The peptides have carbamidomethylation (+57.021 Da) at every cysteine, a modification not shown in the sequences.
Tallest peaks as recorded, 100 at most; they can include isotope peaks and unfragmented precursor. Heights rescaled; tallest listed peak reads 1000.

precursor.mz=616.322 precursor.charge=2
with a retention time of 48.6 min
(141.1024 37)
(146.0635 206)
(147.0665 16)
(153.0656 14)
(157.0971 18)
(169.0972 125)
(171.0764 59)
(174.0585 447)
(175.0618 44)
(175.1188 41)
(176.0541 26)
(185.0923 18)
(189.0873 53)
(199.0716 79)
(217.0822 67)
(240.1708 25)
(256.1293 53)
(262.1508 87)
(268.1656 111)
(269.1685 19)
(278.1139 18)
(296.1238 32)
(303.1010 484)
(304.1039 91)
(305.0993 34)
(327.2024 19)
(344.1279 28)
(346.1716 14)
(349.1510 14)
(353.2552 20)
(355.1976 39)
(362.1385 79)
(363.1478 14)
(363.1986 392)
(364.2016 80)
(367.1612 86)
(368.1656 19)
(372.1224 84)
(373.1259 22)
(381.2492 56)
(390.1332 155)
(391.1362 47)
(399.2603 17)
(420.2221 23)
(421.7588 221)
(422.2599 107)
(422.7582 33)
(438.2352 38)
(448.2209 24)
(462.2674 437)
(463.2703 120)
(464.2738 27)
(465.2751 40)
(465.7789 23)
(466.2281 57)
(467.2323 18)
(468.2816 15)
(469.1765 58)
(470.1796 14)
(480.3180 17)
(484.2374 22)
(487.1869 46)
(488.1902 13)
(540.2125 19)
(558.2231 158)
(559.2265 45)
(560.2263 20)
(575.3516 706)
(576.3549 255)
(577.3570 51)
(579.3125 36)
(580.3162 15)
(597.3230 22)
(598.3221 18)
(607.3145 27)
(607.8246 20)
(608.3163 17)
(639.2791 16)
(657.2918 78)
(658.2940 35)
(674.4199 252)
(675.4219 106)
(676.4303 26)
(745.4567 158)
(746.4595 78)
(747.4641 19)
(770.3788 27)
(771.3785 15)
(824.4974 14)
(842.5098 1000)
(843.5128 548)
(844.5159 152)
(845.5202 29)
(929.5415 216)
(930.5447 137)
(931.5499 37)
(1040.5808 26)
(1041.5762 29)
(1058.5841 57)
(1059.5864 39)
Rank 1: [Carbamyl]-MQSPAVLVTSR
Conf.: 0.90
PTMs: carbamylation on the N-terminus | Elemental formula: C51H90N16O17S | Theoretical neutral mass: 1230.6391 Da | From protein: HCLS1-binding protein 3 (HS1BP3, Q53T59) | Residues: 1-11 | Taxon: Homo sapiens | Neutral mass: 1230.629 Da | Residues whose order the peaks leave open: M1-Q2
Peak identities: 141.1024 is int. PA-CO, 157.0971 is int. SP-CO, 169.0972 is int. PA, 171.0764 is int. TS-H2O, 175.1188 is y1, 185.0923 is int. SP, 189.0873 is int. TS, 256.1293 is int. SPA, 262.1508 is y2, 268.1656 is int. PAV, 269.1685 is int. PAV isotope, 346.1716 is y3-NH3, 355.1976 is int. SPAV, 363.1986 is y3, 364.2016 is y3 isotope, 381.2492 is int. PAVL, 421.7588 is y8++, 422.2599 is y8++ isotope, 422.7582 is y8++ 2nd isotope, 462.2674 is y4, 463.2703 is y4 isotope, 464.2738 is y4 2nd isotope, 465.2751 is y9++, 465.7789 is y9++ isotope, 480.3180 is int. PAVLV, 575.3516 is y5, 576.3549 is y5 isotope, 577.3570 is y5 2nd isotope, 674.4199 is y6, 675.4219 is y6 isotope, 676.4303 is y6 2nd isotope, 745.4567 is y7, 746.4595 is y7 isotope, 747.4641 is y7 2nd isotope, 824.4974 is y8-H2O, 842.5098 is y8, 843.5128 is y8 isotope, 844.5159 is y8 2nd isotope, 845.5202 is y8 3rd isotope, 929.5415 is y9, 930.5447 is y9 isotope, 931.5499 is y9 2nd isotope, 1040.5808 is y10-NH3, 1041.5762 is y10-NH3 isotope

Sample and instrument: Material from Homo sapiens was analysed. The proteins had been digested by trypsin. Tandem mass spectra were obtained by HCD.